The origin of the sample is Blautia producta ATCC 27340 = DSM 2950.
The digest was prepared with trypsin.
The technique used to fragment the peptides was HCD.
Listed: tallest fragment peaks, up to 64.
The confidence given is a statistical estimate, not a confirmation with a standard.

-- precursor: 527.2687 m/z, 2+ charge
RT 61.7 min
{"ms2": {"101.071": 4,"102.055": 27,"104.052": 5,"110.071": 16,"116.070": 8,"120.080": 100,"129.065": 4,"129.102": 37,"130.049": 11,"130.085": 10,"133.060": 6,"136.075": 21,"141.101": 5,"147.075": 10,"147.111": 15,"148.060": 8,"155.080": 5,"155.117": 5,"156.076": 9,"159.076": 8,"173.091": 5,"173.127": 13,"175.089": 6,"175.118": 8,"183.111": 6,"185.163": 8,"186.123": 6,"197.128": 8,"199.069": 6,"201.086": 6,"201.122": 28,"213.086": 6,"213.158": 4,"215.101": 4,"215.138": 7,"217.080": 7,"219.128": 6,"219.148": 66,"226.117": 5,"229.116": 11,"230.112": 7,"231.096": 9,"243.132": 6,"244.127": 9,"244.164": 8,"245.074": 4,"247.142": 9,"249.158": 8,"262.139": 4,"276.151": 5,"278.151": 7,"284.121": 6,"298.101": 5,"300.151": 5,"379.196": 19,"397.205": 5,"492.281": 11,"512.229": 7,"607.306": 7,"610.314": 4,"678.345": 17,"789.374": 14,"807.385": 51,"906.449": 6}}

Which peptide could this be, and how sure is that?
FVEADITMK (secure, 99%)

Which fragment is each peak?
102.055 is imm(E), 104.052 is imm(M), 120.080 is imm(F), 129.102 is y1-H2O, 130.085 is y1-NH3, 147.111 is y1, 173.091 is internal EA-CO, 197.128 is internal IT-H2O, 201.086 is internal EA, 201.122 is internal VE-CO, 215.138 is internal IT, 219.148 is a2, 229.116 is internal VE, 247.142 is b2, 278.151 is y2, 300.151 is internal VEA, 379.196 is y3, 492.281 is y4, 607.306 is y5, 678.345 is y6, 789.374 is y7-H2O, 807.385 is y7, 906.449 is y8